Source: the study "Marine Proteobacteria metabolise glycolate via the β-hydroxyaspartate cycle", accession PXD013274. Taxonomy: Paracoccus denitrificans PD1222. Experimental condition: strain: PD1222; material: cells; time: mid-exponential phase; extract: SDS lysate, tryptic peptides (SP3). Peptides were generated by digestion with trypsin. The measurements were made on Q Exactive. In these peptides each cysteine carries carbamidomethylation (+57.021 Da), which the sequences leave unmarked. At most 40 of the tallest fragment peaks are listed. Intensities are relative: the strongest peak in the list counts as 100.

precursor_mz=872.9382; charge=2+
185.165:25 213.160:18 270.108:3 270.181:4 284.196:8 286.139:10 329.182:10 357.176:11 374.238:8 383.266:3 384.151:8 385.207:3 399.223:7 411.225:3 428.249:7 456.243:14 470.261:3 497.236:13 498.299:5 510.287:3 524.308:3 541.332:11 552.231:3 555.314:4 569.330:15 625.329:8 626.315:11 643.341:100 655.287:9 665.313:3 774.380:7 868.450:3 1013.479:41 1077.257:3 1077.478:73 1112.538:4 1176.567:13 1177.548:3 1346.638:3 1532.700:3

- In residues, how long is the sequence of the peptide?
  Length: 16 residues.

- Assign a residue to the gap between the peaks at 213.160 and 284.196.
  The observed gap, 71.036, agrees with the residue mass of alanine (A), 71.037.

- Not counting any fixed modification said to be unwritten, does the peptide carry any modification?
  Yes; oxidation on M15.

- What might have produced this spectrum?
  {"LVADGLVPEGEIEEM[Oxidation]K": "99%"}

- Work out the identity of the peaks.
  y(4) 552.231
y(5) 665.313
y(9) 1077.478
y(10) 1176.567
y(12) 1346.638
y(14) 1532.700
b(2) 213.160
b(3) 284.196
b(4) 399.223
b(5) 456.243
b(6) 569.330
y(9)-CH4SO 1013.479
y(10)-CH4SO 1112.538
a(2) 185.165
a(5) 428.249
a(6) 541.332
int GLV 270.181
int VAD 286.139
int ADGL 357.176
int DGLV 385.207
int PEGEIE 655.287

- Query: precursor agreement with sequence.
  With a calculated m/z of 872.9373, the error comes to +1.0 ppm.